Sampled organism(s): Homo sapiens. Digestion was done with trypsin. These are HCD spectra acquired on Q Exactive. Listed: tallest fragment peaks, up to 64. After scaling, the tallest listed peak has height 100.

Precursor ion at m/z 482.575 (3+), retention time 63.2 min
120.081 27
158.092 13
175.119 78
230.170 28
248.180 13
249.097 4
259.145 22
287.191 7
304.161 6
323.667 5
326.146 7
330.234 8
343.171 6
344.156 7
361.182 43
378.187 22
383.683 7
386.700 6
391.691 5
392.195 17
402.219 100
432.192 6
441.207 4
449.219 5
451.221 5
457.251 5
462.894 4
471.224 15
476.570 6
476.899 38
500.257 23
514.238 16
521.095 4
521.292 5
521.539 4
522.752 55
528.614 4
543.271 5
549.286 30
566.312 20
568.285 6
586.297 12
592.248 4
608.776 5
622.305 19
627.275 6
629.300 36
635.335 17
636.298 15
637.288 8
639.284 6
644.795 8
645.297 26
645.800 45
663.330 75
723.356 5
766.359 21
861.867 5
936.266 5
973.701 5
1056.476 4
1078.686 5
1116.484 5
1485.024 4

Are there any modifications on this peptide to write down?
Yes. Modification list: a TMT 6/10/11-plex tag on the N-terminus.

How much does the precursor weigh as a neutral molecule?
1444.703 Da; that is (m/z − 1.00728) times 3.

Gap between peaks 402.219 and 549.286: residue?
It works out to 147.067, which fits phenylalanine (F) (residue mass 147.068).

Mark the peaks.
175.119 -> y(1) +R; 304.161 -> y(2) +E; 361.182 -> y(3) +G; 259.145 -> y(4)^2+ +R; 323.667 -> y(5)^2+ +E; 392.195 -> y(6)^2+ +H; 449.219 -> y(7)^2+ +N; 522.752 -> y(8)^2+ +F; 287.191 -> b(1) +[+229.1629]-G; 402.219 -> b(2) +D; 549.286 -> b(3) +F; 663.330 -> b(4) +N; 543.271 -> b(7)^2+ +HER; 636.298 -> b(9)^2+ +GE; 158.092 -> y(1)-NH3; 343.171 -> y(3)-H2O; 344.156 -> y(3)-NH3; 500.257 -> y(4)-NH3; 629.300 -> y(5)-NH3; 766.359 -> y(6)-NH3; 383.683 -> y(6)-NH3^2+; 514.238 -> y(8)-NH3^2+; 391.691 -> b(5)-H2O^2+; 521.292 -> a(3); 635.335 -> a(4); 476.570 -> parent-H2O^3+; 476.899 -> parent-NH3^3+; 723.356 -> parent^2+; 120.081 -> F immonium; 230.170 -> intact tag

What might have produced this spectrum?
[+229.1629]-GDFNHERGER (secure)

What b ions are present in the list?
b1, b2, b3, b4, b7 and b9.

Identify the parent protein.
Sodium/potassium-transporting ATPase subunit beta-1 (ATP1B1, P05026), residues 137 to 146.